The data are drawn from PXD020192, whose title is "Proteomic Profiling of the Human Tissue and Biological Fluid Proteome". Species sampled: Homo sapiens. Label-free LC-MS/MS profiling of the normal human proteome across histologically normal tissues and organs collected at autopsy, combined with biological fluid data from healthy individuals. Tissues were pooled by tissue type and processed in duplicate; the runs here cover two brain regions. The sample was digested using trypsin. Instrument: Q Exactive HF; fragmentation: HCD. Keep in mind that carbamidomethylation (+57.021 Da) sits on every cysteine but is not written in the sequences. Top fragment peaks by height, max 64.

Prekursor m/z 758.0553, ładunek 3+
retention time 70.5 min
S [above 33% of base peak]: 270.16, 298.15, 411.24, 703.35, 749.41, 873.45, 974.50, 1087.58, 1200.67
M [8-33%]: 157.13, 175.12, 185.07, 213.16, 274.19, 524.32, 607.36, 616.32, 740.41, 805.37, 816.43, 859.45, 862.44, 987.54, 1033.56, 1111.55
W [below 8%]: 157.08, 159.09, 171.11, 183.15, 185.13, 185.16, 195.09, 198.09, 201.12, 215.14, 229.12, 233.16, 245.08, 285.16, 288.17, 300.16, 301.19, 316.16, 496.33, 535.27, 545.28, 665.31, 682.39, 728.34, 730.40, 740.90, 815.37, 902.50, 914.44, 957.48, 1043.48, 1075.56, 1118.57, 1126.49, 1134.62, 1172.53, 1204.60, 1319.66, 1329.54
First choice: M[Oxidation]VNS[Dehydrated]NLASVEELKEIDVEVR
Confidence: 20%
Alternatives: M[Oxidation]VNSNLAS[Dehydrated]VEELKEIDVEVR (10%); M[Oxidation]VNSNLASVE[Dehydrated]ELKEIDVEVR (5%); another sequence or form (65%)
Peak identities, taking the likeliest candidate:
- 175.12: y(1)
- 274.19: y(2)
- 728.34: b(7)
- 730.40: y(6)
- 815.37: b(8)
- 859.45: y(7)
- 914.44: b(9)
- 987.54: y(8)
- 1043.48: b(10)
- 1172.53: b(11)